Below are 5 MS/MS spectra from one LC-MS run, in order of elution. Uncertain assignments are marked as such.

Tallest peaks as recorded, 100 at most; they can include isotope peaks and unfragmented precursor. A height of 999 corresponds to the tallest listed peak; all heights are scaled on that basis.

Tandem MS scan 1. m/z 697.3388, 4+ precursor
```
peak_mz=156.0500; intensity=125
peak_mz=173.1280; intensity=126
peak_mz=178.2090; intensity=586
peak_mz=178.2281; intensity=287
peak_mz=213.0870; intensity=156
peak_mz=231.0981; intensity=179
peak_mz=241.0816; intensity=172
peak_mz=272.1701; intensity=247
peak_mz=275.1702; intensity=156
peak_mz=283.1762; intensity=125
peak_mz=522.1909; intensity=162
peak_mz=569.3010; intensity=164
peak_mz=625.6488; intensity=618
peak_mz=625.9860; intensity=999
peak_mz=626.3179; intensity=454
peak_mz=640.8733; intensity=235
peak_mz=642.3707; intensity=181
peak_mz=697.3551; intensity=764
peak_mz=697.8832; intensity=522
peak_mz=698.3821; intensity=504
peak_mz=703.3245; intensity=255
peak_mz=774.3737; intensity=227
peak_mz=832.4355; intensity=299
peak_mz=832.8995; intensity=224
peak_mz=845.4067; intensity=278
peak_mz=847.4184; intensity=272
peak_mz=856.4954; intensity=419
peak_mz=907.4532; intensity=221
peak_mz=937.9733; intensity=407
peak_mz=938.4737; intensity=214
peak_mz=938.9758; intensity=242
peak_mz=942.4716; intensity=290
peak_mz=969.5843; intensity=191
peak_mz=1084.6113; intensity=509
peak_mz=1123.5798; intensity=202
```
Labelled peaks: 275.1702: y2; 703.3245: y6; 774.3737: y7; 845.4067: y8; 942.4716: y17^2; 241.0816: b2-H2O; 231.0981: a2
Hits:
1. EEETSIDVAGKPNEVTK(gg)AAESPDQK - 40%
2. EEETSIDVAGK(gg)PNEVTKAAESPDQK - 20%
Neutral mass: 2785.326 Da

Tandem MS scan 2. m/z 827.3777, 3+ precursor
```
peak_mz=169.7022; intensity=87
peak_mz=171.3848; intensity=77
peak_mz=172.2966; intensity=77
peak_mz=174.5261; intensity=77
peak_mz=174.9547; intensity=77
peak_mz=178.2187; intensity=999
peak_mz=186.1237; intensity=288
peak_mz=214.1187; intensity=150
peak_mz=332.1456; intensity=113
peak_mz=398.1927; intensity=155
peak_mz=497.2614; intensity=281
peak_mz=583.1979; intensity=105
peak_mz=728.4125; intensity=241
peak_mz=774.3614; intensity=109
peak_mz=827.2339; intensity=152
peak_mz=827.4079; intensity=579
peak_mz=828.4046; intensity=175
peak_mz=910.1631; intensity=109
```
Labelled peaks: 728.4125: y5; 214.1187: b2; 186.1237: a2
Hits:
1. NVIDGDLC(cam)EQFNSMEPNK(gg)QK - 55%
Neutral mass: 2479.111 Da

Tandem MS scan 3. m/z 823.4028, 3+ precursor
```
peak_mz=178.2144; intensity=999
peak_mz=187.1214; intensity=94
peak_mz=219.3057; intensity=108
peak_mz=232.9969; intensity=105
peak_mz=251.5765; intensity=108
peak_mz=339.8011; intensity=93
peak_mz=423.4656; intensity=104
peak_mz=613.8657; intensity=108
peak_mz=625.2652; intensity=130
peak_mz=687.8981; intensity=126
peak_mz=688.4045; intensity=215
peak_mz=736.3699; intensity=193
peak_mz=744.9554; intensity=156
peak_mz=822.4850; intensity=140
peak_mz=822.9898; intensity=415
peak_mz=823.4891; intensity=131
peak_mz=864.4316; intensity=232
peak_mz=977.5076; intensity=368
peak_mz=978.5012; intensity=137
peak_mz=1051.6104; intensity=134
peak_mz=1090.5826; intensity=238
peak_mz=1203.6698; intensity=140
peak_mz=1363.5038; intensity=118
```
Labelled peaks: 736.3699: y5; 864.4316: y6; 977.5076: y7; 1090.5826: y8; 1203.6698: y9
Hits:
1. AATGNTSEGEEAFLLIQSEK(gg)MK - 60%
Neutral mass: 2467.187 Da

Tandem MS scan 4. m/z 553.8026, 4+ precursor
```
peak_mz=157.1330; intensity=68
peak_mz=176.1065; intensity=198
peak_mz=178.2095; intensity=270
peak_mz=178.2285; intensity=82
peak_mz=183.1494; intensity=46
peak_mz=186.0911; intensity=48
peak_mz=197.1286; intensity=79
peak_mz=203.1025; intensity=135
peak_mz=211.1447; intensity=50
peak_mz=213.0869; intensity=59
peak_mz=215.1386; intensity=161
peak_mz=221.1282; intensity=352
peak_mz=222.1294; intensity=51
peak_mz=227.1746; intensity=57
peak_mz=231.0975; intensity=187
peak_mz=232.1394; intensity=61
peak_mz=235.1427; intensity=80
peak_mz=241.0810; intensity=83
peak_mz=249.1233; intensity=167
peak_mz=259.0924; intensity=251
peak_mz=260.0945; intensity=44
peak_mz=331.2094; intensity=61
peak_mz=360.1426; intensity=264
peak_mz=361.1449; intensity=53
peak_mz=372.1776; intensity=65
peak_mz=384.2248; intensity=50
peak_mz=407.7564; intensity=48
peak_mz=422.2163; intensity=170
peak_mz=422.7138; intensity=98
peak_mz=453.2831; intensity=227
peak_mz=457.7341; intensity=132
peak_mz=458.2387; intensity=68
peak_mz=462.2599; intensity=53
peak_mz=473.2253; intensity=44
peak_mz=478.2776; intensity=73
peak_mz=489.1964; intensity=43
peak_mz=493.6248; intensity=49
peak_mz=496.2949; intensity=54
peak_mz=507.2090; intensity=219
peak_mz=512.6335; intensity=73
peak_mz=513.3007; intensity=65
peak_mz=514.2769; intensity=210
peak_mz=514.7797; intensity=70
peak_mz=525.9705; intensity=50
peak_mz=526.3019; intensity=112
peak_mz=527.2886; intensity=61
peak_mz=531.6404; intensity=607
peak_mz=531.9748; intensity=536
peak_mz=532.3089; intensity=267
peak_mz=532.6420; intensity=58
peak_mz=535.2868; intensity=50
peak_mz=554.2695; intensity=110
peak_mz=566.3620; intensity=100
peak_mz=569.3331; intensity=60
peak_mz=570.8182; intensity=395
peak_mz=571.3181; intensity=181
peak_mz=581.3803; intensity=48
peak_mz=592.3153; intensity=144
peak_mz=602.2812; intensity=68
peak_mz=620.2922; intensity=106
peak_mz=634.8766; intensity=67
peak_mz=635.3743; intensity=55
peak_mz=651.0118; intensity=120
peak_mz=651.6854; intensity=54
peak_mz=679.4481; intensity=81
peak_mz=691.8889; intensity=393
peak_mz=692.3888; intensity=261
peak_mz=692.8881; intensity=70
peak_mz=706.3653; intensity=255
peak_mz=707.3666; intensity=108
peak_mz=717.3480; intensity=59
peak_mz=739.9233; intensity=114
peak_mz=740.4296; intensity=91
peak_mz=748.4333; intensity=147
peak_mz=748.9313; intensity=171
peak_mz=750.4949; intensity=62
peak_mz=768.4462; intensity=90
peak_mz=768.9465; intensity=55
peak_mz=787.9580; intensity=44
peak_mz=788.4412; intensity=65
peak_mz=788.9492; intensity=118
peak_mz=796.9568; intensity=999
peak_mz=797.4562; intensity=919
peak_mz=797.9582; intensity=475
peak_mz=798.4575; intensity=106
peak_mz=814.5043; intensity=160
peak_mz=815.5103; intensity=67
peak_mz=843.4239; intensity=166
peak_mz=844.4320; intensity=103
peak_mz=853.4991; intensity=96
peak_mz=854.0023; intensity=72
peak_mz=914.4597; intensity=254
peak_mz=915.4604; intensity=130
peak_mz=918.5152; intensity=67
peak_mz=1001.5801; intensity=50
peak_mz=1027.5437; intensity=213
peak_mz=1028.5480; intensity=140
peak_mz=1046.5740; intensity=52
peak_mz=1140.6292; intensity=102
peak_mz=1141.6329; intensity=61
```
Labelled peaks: 232.1394: y2; 331.2094: y3; 478.2776: y4; 592.3153: y5; 706.3653: y6; 843.4239: y7; 422.2163: y7^2; 914.4597: y8; 457.7341: y8^2; 1027.5437: y9; 514.2769: y9^2; 1140.6292: y10; 570.8182: y10^2; 691.8889: y11^2; 748.4333: y12^2; 796.9568: y13^2; 531.6404: y13^3; 853.4991: y14^2; 569.3331: y14^3; 249.1233: b2; 507.2090: b4; 620.2922: b5; 717.3480: b6; 739.9233: y12-NH3^2; 788.4412: y13-NH3^2; 489.1964: b4-H2O; 602.2812: b5-H2O; 221.1282: a2; 183.1494: internal IP-CO; 203.1025: internal TE-CO; 211.1447: internal IP; 213.0869: internal TE-H2O; 227.1746: internal IL; 231.0975: internal TE; 241.0810: internal EE-H2O; 259.0924: internal EE; 360.1426: internal TEE; 372.1776: internal EEI; 453.2831: internal PLK(gg); 473.2253: internal TEEI; 679.4481: internal PLK(gg)IL; 222.1294: a2 13C; 260.0945: internal EE 13C; 361.1449: internal TEE 13C; 422.7138: y7^2 13C; 458.2387: y8^2 13C; 514.7797: y9^2 13C; 531.9748: y13^3 13C; 532.3089: y13^3 13C2; 532.6420: y13^3 13C3; 571.3181: y10^2 13C; 692.3888: y11^2 13C; 692.8881: y11^2 13C2; 707.3666: y6 13C; 740.4296: y12-NH3^2 13C; 748.9313: y12^2 13C; 788.9492: y13-NH3^2 13C; 797.4562: y13^2 13C; 797.9582: y13^2 13C2; 798.4575: y13^2 13C3; 844.4320: y7 13C; 854.0023: y14^2 13C; 915.4604: y8 13C; 1028.5480: y9 13C; 1141.6329: y10 13C
Hits:
1. FTEEIPLK(gg)ILAHNNFVGR - 99%
Intensity explained: 80%
Source protein: Insulin-like growth factor 2 mRNA-binding protein 3 (IGF2BP3, O00425)
Neutral mass: 2211.181 Da

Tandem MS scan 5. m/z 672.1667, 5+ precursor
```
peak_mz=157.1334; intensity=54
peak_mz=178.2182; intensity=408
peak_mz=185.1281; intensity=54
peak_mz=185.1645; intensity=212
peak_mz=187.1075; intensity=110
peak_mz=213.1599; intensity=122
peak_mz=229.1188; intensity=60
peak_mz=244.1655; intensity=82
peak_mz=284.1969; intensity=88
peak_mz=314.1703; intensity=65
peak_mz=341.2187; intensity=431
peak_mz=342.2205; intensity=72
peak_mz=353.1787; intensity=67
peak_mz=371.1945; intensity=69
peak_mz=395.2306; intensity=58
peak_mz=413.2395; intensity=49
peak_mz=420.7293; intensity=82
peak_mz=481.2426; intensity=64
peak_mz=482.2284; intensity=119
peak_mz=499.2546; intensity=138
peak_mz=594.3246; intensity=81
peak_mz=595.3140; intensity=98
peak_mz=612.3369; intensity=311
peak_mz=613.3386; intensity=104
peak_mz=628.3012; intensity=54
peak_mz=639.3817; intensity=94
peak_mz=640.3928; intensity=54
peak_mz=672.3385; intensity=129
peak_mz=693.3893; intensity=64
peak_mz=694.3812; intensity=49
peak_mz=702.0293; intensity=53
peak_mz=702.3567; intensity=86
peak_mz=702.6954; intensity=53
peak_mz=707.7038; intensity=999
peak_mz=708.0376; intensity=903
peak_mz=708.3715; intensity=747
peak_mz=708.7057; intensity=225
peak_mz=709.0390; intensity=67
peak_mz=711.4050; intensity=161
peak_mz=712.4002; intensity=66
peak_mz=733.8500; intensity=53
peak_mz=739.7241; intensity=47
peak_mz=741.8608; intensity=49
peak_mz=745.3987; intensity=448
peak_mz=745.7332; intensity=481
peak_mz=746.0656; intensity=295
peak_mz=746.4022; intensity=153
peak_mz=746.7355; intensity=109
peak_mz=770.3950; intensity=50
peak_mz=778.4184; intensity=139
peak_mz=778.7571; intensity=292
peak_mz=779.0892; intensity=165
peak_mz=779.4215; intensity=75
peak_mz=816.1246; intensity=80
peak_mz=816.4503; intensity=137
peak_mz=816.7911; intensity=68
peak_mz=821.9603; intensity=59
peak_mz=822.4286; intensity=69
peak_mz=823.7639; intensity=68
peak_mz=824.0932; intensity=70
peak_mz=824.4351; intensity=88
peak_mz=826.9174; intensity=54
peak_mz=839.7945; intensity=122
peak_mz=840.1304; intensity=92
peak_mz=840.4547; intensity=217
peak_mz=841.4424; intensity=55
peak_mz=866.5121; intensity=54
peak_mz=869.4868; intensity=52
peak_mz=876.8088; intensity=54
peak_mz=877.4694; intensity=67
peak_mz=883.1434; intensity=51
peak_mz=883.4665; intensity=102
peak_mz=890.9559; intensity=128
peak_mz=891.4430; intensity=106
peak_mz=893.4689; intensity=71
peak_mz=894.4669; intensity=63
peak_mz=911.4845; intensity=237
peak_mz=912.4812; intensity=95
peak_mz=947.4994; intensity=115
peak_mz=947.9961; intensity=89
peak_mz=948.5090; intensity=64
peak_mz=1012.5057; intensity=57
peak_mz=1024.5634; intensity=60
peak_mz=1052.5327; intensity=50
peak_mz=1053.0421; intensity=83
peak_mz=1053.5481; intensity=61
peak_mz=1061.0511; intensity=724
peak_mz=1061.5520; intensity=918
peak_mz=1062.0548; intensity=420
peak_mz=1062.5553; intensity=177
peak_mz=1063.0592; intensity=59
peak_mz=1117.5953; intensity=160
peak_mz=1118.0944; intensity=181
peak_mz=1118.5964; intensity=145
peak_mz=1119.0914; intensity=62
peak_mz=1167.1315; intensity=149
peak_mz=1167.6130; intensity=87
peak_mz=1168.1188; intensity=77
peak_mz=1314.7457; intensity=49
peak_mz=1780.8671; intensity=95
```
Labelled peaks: 244.1655: y2; 341.2187: y3; 639.3817: y6; 866.5121: y8; 1061.0511: y17^2; 707.7038: y17^3; 1117.5953: y18^2; 745.3987: y18^3; 1167.1315: y19^2; 778.4184: y19^3; 816.1246: y20^3; 839.7945: y21^3; 499.2546: b4; 612.3369: b5; 711.4050: b6; 840.4547: b7; 911.4845: b8; 1024.5634: b9; 1052.5327: y17-NH3^2; 353.1787: b3-NH3; 481.2426: b4-H2O; 482.2284: b4-NH3; 594.3246: b5-H2O; 595.3140: b5-NH3; 693.3893: b6-H2O; 694.3812: b6-NH3; 822.4286: b7-H2O; 893.4689: b8-H2O; 157.1334: internal AI-CO; 185.1281: internal AI; 185.1645: internal LV-CO; 213.1599: internal LV; 229.1188: internal VE; 284.1969: internal AIV; 314.1703: internal EAI; 371.1945: internal IQE; 413.2395: internal LVEA; 342.2205: y3 13C; 613.3386: b5 13C; 708.0376: y17^3 13C; 708.3715: y17^3 13C2; 708.7057: y17^3 13C3; 745.7332: y18^3 13C; 746.0656: y18^3 13C2; 746.4022: y18^3 13C3; 778.7571: y19^3 13C; 779.0892: y19^3 13C2; 779.4215: y19^3 13C3; 840.1304: y21^3 13C; 894.4669: b8-H2O 13C; 912.4812: b8 13C; 1053.0421: y17-NH3^2 13C; 1053.5481: y17-NH3^2 13C2; 1061.5520: y17^2 13C; 1062.0548: y17^2 13C2; 1062.5553: y17^2 13C3; 1118.0944: y18^2 13C; 1118.5964: y18^2 13C2; 1119.0914: y18^2 13C3
Hits:
1. QIQELVEAIVLPMNHKEK(gg)FENLGIQPPK - 50%
2. QIQELVEAIVLPMNHK(gg)EKFENLGIQPPK - 50%
Source protein: 26S proteasome regulatory subunit 6A (PSMC3, P17980)
Neutral mass: 3355.797 Da

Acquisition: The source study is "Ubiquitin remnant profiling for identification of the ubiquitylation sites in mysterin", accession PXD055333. Sample from Homo sapiens. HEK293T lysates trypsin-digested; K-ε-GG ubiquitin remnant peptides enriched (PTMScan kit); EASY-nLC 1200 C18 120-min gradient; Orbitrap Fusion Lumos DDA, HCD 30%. Sample details: strain: HEK293T; material: cells; genotype: mysterin wild type overexpression; extract: K-ε-GG ubiquitin remnant peptide enrichment. Proteolysis: trypsin. Setup: Orbitrap Fusion Lumos, HCD.